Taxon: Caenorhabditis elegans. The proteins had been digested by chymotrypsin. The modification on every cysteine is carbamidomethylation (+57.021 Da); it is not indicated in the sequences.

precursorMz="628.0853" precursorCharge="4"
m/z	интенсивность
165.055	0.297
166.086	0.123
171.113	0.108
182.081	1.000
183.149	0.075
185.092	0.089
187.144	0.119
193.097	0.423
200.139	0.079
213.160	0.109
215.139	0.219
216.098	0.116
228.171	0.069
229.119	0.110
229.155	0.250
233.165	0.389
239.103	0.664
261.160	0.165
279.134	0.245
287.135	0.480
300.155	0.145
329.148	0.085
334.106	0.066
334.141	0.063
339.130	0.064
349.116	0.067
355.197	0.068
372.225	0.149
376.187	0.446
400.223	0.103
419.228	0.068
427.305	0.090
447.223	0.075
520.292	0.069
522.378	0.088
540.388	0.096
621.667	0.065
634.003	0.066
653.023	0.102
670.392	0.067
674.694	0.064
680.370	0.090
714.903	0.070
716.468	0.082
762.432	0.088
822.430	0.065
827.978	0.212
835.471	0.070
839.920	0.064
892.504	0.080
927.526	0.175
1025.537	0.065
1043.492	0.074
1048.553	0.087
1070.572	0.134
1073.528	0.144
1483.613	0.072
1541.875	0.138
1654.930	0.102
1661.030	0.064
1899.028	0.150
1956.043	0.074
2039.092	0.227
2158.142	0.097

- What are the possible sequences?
  KAVKICEEDKKVILEDGTTIGY (0.99)

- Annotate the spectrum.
  182.081 = y1; 200.139 = b2; 239.103 = y2; 372.225 = internal-DKK; 427.305 = b4; 522.378 = b5-H2O; 540.388 = b5; 714.903 = b12²⁺; 762.432 = b13-H2O²⁺; 827.978 = b14²⁺; 892.504 = b15²⁺; 1070.572 = b19-H2O²⁺; 1073.528 = b9; 1541.875 = b13; 1899.028 = b16; 1956.043 = b17; 2039.092 = b18-H2O; 2158.142 = b19